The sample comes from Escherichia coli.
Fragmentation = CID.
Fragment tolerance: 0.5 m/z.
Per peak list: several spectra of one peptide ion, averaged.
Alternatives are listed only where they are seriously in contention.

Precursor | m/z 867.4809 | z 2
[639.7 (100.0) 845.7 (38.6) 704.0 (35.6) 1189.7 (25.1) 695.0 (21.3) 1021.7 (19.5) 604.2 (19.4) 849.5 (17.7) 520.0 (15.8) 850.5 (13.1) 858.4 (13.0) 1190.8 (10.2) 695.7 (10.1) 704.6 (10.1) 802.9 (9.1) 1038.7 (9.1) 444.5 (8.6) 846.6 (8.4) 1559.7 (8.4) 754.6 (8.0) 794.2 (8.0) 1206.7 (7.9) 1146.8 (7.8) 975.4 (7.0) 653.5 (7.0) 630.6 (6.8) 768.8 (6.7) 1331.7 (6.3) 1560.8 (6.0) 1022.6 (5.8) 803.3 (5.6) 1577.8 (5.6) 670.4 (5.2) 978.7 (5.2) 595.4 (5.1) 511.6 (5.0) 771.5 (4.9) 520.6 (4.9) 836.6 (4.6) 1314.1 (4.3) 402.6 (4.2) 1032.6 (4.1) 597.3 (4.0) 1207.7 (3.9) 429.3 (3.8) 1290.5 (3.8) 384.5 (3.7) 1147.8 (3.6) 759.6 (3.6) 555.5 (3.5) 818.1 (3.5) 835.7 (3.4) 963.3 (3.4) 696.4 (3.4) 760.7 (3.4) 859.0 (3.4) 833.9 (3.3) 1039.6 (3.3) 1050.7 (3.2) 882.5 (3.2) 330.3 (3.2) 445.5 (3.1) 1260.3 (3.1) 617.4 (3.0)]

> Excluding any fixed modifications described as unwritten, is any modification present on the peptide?
No.

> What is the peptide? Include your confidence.
VVEEAPAPGITPELRR
Match probability: 0.99

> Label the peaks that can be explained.
y12++ at 639.7, y13++ at 704.0, y11-NH3 at 1189.7, y13-H2O++ at 695.0, y9-NH3 at 1021.7, y11++ at 604.2, y9++ at 520.0, prec-H2O++ at 858.4, y11-NH3 M+1 at 1190.8, y9 at 1038.7, y3 at 444.5, b15 at 1559.7, y6-NH3 at 754.6, y11 at 1206.7, y5-NH3 at 653.5, b15 M+1 at 1560.8, y9-NH3 M+1 at 1022.6, y5 at 670.4, y6 at 771.5, a6 at 597.3, y11 M+1 at 1207.7, a4 at 429.3, y15++ at 818.1, b7 at 696.4, y9 M+1 at 1039.6, y3 M+1 at 445.5

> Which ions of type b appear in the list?
b7 and b15.

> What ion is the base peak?
Peak m/z 639.7 -> y12++: the last 12 residues (APAPGITPELRR), charge 2+.